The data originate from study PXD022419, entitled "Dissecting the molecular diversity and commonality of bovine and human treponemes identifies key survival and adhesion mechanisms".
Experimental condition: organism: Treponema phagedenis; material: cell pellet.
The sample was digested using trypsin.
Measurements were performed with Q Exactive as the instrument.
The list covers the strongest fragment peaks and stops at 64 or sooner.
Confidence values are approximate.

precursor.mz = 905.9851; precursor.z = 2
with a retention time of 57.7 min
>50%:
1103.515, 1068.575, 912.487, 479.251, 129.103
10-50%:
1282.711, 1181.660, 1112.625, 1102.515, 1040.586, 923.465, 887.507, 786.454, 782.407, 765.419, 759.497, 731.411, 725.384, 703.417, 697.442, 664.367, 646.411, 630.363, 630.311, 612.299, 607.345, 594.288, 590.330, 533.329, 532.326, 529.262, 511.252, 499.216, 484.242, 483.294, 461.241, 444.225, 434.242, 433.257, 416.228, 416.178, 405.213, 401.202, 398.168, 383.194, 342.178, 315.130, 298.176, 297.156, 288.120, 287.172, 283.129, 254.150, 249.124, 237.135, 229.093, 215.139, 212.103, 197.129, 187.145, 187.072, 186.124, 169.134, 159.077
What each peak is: 283.129 y2 | 479.251 y4 | 607.345 y5 | 664.367 y6 | 765.419 y7 | 912.487 y8 | 1068.575 y10 | 1181.660 y11 | 1282.711 y12 | 215.139 b2 | 401.202 b4 | 529.262 b5 | 630.311 b6 | 461.241 y4-18 | 197.129 b2-18 | 254.150 b3-18 | 383.194 b4-18 | 511.252 b5-18 | 612.299 b6-18 | 725.384 b7-18 | 782.407 b8-18 | 187.145 a2 | 159.077 internal TG | 186.124 internal GK | 187.072 internal GE | 249.124 internal FT | 287.172 internal TGK | 288.120 internal TGE | 298.176 internal PVT | 315.130 internal GEQ | 405.213 internal GVFT | 416.178 internal TGEQ | 434.242 internal FTGK
Suggested sequence: LTGEQTIGVFTGKPVTY
Certainty: 99%
Molecular formula: C83H131N19O26; Calculated monoisotopic mass: 1809.9513 Da; Bonds covered: 11 of 16; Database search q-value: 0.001; From protein: Glutamate dehydrogenase (gluD, A0A0B7GUB4); Position in protein: 165-181; Precursor neutral mass: 1809.956 Da; Termini: one end was not made by the enzyme